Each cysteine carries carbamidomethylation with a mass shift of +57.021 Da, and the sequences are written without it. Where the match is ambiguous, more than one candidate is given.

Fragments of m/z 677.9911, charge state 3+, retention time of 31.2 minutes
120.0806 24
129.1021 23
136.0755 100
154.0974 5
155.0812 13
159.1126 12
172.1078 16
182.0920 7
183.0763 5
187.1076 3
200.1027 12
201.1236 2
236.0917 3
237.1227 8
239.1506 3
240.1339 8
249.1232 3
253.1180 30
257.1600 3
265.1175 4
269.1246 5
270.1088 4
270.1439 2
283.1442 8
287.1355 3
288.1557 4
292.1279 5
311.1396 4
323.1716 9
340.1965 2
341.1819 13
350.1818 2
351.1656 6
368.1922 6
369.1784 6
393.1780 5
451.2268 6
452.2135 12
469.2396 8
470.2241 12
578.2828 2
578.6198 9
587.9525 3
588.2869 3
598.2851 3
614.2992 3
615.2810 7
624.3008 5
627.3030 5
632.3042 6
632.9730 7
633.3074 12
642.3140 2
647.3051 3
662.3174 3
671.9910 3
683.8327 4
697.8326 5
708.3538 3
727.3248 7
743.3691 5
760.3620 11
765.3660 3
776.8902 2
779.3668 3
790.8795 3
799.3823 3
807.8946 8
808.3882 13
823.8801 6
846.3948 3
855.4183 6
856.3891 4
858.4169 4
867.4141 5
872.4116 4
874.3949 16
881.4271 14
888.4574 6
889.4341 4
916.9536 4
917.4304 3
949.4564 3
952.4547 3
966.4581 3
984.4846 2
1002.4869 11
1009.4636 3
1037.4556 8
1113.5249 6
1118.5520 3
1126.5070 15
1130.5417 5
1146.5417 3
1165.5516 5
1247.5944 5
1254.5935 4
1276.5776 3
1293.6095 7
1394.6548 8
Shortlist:
  QASVTYQKPDKQEEFYA 0.99
Modified residues: none | Elemental formula: C91H134N22O31 | Monoisotopic mass: 2030.9585 Da | Bond coverage: 8 of 16 | Observed mass: 2030.951 Da | Residues the ladder does not order: T5-Q7, P9-D10, K11-F15, Y16-A17
Peak identities: 120.0806 = Imm-F, 136.0755 = Imm-Y, 159.1126 = int. SV-CO, 172.1078 = a2, 182.0920 = b2-H2O, 183.0763 = b2-NH3, 187.1076 = int. SV, 200.1027 = b2, 201.1236 = int. VT, 237.1227 = int. TY-CO, 253.1180 = y2, 257.1600 = int. QK, 265.1175 = int. TY, 269.1246 = b3-H2O, 270.1088 = b3-NH3, 270.1439 = int. SVT-H2O, 283.1442 = int. FY-CO, 287.1355 = b3, 288.1557 = int. SVT, 292.1279 = int. YQ, 311.1396 = int. FY, 341.1819 = int. KPD, 368.1922 = b4-H2O, 369.1784 = b4-NH3, 393.1780 = int. TYQ, 469.2396 = b5-H2O, 470.2241 = b5-NH3, 598.2851 = int. PDKQE, 632.3042 = b6-H2O, 671.9910 = parent-H2O³⁺, 727.3248 = int. PDKQEE, 743.3691 = b13-H2O²⁺, 760.3620 = b7-H2O, 807.8946 = b14-H2O²⁺, 808.3882 = b14-NH3²⁺, 823.8801 = y13²⁺, 881.4271 = b15-H2O²⁺, 888.4574 = b8-H2O, 889.4341 = b8-NH3, 916.9536 = y15²⁺, 952.4547 = y16²⁺, 1118.5520 = b10, 1126.5070 = y9, 1254.5935 = y10

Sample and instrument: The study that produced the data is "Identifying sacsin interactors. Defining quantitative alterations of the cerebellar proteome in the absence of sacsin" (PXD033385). Species in the dataset: Homo sapiens and Mus musculus. Sample details: strain: C57BL/6; material: cerebellum; genotype: wild type; extract: whole tissue lysate (8 M urea); method: Orbitrap Exploris 480. Cleaved with trypsin. Tandem mass spectra were obtained by HCD.